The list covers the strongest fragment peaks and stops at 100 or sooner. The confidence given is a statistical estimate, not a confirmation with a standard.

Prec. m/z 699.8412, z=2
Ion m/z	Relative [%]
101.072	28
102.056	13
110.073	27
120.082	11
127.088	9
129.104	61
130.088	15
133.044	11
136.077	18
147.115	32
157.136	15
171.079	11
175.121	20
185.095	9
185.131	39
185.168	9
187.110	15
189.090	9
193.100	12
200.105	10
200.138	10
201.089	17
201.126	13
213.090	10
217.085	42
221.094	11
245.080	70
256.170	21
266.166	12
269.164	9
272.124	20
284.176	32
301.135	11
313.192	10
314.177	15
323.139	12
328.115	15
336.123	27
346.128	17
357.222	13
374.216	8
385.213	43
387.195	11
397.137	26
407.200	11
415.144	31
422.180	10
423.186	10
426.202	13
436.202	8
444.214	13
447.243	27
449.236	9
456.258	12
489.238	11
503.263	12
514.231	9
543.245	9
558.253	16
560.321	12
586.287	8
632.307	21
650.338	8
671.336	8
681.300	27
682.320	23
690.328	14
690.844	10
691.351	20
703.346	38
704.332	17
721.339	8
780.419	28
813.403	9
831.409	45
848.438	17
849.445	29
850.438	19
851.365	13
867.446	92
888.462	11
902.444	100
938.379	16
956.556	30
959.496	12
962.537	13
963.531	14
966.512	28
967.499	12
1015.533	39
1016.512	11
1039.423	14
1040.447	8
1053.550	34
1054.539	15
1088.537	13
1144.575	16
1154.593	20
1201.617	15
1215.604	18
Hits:
1. DETSVSGYIYHK | 99%
Molecular formula: C62H91N15O22 | Calculated mass: 1397.6463 Da | Precursor mass error: +15.4 ppm | Bond coverage: 9 of 11 | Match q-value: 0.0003 | Protein match: Regulator of nonsense transcripts 1 (UPF1, Q92900) | Protein positions: 444-455
Ions assigned: 147.12 y1 +K, 284.18 y2 +H, 447.24 y3 +Y, 560.32 y4 +I, 780.42 y6 +GY, 867.45 y7 +S, 966.51 y8 +V, 1053.55 y9 +S, 1154.59 y10 +T, 245.08 b2 +DE, 346.13 b3 +T, 129.10 y1-H2O, 130.09 y1-NH3, 266.17 y2-H2O, 849.45 y7-H2O, 328.12 b3-H2O, 217.09 a2, 407.20 internal VSGY, 102.06 imm(E), 110.07 imm(H), 136.08 imm(Y)

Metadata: Derived from Homo sapiens. The proteins underwent trypsin digestion. Precursors were fragmented using HCD; instrument: Q Exactive.